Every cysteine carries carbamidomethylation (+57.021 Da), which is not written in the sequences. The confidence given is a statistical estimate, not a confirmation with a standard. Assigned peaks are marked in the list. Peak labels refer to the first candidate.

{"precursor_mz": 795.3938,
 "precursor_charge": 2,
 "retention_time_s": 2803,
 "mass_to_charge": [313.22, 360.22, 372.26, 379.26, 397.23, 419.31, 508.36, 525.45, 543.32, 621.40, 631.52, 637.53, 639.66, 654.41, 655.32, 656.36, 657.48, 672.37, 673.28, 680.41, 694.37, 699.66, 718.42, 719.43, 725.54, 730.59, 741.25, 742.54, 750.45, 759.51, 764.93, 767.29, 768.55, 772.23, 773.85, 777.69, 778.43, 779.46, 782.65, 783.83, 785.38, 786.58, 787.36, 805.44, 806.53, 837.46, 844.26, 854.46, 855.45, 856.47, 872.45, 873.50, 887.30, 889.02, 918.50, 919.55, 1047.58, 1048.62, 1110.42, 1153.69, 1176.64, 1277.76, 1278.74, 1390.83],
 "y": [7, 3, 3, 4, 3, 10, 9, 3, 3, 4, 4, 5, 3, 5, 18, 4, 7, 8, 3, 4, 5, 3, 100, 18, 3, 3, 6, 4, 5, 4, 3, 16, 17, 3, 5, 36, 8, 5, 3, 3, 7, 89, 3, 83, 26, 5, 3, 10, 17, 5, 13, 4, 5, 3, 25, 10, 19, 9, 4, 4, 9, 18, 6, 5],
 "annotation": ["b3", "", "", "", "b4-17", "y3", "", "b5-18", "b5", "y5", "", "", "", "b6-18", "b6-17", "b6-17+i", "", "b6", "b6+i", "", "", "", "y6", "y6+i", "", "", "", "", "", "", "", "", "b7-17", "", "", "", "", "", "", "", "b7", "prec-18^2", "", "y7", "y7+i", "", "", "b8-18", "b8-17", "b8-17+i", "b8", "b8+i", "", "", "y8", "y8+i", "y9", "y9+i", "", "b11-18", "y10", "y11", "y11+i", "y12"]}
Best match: QALTEELSPSDMLR 99%
Chemical formula: C66H112N18O25S; Explained intensity: 76%; Protein's organism: Trypanosoma brucei; Measured neutral mass: 1588.773 Da; Order not shown by the fragments: Q1-A2, S10-D11, M12-R14

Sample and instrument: Source organism: Trypanosoma brucei brucei TREU927. Enzyme used for proteolysis: trypsin. Instrument for these spectra: LTQ Orbitrap Elite. Fragment masses are of low resolution, good to about 0.5 m/z.